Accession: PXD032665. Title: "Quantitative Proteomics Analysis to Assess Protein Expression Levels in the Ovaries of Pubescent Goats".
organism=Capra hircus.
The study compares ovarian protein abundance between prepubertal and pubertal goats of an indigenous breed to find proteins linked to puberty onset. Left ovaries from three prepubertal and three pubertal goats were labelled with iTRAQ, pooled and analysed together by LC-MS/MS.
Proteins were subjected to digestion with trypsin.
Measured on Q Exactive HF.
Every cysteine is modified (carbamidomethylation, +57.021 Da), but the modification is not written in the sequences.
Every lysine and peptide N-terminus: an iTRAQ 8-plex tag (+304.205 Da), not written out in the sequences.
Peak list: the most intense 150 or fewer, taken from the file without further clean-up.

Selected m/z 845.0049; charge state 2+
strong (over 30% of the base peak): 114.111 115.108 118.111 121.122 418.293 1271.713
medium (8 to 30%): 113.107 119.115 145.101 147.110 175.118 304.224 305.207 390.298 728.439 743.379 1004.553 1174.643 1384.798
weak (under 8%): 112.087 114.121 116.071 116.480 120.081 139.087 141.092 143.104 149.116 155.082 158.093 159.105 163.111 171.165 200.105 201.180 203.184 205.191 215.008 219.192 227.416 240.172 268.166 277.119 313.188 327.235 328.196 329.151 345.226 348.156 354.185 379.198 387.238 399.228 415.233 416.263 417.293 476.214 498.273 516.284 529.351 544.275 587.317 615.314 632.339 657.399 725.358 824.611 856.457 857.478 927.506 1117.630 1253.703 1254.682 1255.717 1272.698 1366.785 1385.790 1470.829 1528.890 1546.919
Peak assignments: y_1 +R 175.118, y_3 +GL 345.226, y_4 +A 416.263, y_5 +I 529.351, y_6 +Q 657.399, y_7 +A 728.439, y_8 +E 857.478, y_9 +F 1004.553, y_10 +I 1117.630, y_11 +G 1174.643, y_12 +P 1271.713, b_1 +L 418.293, y_1-NH3 158.093, y_3-NH3 328.196, y_4-NH3 399.228, y_12-H2O 1253.703, y_12-NH3 1254.682, b_9-H2O 1255.717, b_11-NH3 1384.798, a_1 390.298, int PG 155.082, int AQ 200.105, int PGI 268.166, int FE 277.119, int AQI 313.188, int FEA 348.156, int PGIF 415.233, int FEAQ 476.214, int PGIFE 544.275, int PGIFEA 615.314, immonium R-NH3 112.087, reporter ion 113.107, reporter ion 114.111, reporter ion 114.121, reporter ion 115.108, reporter ion 118.111, reporter ion 119.115, reporter ion 121.122, b_11-NH3 13C 1385.790
Candidate: LPGIFEAQIAGLR (99%)
Chemical formula: C71[13C]7H129N20[15N]O20
Monoisotopic mass: 1687.9928 Da
Mass error: +1.5 ppm
Bond coverage: 11 of 12
Precursor neutral mass: 1687.995 Da
Order not fixed by the main ion series: G11-L12